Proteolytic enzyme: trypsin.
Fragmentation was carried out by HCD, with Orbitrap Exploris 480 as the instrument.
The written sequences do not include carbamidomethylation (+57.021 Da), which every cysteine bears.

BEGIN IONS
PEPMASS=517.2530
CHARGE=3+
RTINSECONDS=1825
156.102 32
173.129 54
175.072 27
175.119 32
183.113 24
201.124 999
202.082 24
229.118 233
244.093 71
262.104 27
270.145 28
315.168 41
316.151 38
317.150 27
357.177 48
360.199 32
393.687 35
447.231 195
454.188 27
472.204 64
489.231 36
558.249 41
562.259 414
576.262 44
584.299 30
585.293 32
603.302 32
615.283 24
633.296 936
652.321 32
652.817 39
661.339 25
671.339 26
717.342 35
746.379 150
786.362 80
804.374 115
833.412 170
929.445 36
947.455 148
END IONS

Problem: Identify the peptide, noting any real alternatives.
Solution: DISSSLNSLADSNAR
Confidence in the match: 99%

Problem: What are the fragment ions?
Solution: 175.119 (y1), 360.199 (y3), 447.231 (y4), 562.259 (y5), 633.296 (y6), 317.150 (y6^2), 746.379 (y7), 833.412 (y8), 947.455 (y9), 229.118 (b2), 316.151 (b3), 603.302 (b6), 717.342 (b7), 804.374 (b8), 615.283 (y6-18), 929.445 (y9-18), 652.321 (y13-18^2), 472.204 (b5-18), 585.293 (b6-18), 786.362 (b8-18), 201.124 (a2), 175.072 (internal SS), 202.082 (internal NS), 244.093 (internal SSS-18), 262.104 (internal SSS), 315.168 (internal SLN), 652.817 (y13-18^2 M+1)

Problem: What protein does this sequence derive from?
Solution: Metastasis-associated protein MTA2 (Mta2, Q9R190), residues 50 to 64.

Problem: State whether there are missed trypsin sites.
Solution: No missed sites.

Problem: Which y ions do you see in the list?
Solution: y1, y3, y4, y5, y6, y7, y8 and y9.

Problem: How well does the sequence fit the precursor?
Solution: With a calculated m/z of 517.2533, the error comes to -0.5 ppm.